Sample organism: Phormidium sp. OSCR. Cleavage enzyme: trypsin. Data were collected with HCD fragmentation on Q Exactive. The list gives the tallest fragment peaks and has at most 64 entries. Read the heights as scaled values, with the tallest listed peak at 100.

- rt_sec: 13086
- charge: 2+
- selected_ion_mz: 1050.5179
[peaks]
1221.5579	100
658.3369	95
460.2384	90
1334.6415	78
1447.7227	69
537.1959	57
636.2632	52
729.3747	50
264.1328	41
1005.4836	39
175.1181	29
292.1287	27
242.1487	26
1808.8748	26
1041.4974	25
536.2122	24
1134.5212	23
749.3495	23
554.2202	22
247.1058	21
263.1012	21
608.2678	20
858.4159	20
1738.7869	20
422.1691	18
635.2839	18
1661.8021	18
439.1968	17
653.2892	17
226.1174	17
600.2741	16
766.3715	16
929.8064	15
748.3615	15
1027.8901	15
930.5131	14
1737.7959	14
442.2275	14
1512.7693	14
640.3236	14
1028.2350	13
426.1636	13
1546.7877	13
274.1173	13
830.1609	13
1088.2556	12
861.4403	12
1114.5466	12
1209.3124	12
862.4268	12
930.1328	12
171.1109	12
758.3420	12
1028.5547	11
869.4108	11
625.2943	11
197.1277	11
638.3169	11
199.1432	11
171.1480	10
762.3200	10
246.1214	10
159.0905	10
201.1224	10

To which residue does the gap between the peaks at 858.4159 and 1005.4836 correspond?
The gap comes to 147.0677. The residue that fits is phenylalanine (F), residue mass 147.0684.

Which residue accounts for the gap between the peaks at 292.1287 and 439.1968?
The two peaks differ by 147.0681; this matches phenylalanine (F), residue mass 147.0684.

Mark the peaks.
460.2384: y4, 658.3369: y6, 729.3747: y7, 858.4159: y8, 1005.4836: y9, 1134.5212: y10, 1221.5579: y11, 1334.6415: y12, 1447.7227: y13, 1546.7877: y14, 1661.8021: y15, 1808.8748: y16, 292.1287: b2, 439.1968: b3, 554.2202: b4, 653.2892: b5, 766.3715: b6, 442.2275: y4-H2O, 640.3236: y6-H2O, 274.1173: b2-H2O, 422.1691: b3-NH3, 536.2122: b4-H2O, 537.1959: b4-NH3, 635.2839: b5-H2O, 636.2632: b5-NH3, 748.3615: b6-H2O, 749.3495: b6-NH3, 861.4403: b7-H2O, 862.4268: b7-NH3, 264.1328: a2, 625.2943: a5, 1041.4974: precursor-H2O^2, 201.1224: LS internal, 263.1012: FD internal, 426.1636: YFD internal

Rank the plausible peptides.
{"QYFDVLLSEFEAPTPSEK": "highly likely"}

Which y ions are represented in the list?
y4, y6, y7, y8, y9, y10, y11, y12, y13, y14, y15 and y16.

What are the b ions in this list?
b2, b3, b4, b5 and b6.

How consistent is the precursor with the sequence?
The error is +5.4 ppm, given a calculated m/z of 1050.5122.